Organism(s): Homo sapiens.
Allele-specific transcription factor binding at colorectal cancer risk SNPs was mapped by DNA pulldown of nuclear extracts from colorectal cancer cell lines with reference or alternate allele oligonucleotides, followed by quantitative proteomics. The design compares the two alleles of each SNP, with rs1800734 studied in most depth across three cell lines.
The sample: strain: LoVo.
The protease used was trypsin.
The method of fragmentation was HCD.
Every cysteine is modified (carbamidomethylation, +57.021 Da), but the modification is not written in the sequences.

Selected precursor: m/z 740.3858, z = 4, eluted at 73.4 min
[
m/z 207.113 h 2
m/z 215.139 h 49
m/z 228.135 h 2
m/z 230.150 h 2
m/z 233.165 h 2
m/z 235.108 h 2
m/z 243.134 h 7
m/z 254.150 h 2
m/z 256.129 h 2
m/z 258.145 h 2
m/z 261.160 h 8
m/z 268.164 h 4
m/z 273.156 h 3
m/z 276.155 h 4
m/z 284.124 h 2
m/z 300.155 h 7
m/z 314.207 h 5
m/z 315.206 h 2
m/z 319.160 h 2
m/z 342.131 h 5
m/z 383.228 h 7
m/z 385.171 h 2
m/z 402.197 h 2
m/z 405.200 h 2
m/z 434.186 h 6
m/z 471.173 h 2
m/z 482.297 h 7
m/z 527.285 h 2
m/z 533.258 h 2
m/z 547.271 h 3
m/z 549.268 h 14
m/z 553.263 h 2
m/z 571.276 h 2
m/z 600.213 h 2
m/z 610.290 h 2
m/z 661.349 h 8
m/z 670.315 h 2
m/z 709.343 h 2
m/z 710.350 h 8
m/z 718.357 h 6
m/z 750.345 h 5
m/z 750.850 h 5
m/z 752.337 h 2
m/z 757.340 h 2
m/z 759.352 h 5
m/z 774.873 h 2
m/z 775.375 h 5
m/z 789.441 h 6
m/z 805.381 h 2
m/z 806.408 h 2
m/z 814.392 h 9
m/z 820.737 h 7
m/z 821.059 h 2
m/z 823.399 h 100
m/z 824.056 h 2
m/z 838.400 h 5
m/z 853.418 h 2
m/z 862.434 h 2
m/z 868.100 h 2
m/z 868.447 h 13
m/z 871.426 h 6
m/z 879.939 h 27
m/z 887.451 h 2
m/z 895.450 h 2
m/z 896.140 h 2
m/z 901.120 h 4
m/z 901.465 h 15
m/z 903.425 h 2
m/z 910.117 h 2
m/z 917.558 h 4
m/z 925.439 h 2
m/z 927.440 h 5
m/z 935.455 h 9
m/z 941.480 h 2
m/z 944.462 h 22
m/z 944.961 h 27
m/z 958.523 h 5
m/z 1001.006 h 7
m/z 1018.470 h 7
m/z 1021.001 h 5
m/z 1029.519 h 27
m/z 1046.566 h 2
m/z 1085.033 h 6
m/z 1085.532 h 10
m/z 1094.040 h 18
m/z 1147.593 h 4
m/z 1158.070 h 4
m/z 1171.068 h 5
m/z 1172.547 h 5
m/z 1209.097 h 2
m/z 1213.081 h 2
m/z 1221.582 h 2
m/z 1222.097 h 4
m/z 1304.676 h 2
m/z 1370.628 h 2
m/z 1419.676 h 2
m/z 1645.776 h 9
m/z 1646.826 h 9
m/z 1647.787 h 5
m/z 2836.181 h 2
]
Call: TLVSVTK[Carbamyl]EGLELPEDEEEKKKQEEK, very strong
Chemical formula: C126H212N32O49; Calculated monoisotopic mass: 2957.5081 Da; Bond coverage: 19 of 24; Organism: Homo sapiens; Residues whose order the peaks leave open: T1-L2, V5-K7, E24-K25
Labelled peaks:
215.139,b2
243.134,internal LE
258.145,y2-H2O
273.156,internal TK[Carbamyl]
276.155,y2
300.155,internal EGL
314.207,b3
342.131,internal PED
383.228,b4-H2O
402.197,internal TK[Carbamyl]E
405.200,y3
471.173,internal PEDE
482.297,b5-H2O
533.258,y4
549.268,y13+++
600.213,internal PEDEE
661.349,y5
710.350,y11++
774.873,y12++
789.441,y6
814.392,y13-H2O++
823.399,y13++
853.418,y21+++
871.426,y14-NH3++
879.939,y14++
917.558,y7
935.455,y15-H2O++
941.480,b9-NH3
944.462,y15++
944.961,y15++ isotope
958.523,b9
1001.006,y16++
1021.001,y17-NH3++
1029.519,y17++
1046.566,y8
1085.033,y18-H2O++
1085.532,b19++
1094.040,y18++
1171.068,y19-NH3++
1221.582,y20-NH3++
1304.676,y10
1419.676,y11
1645.776,y13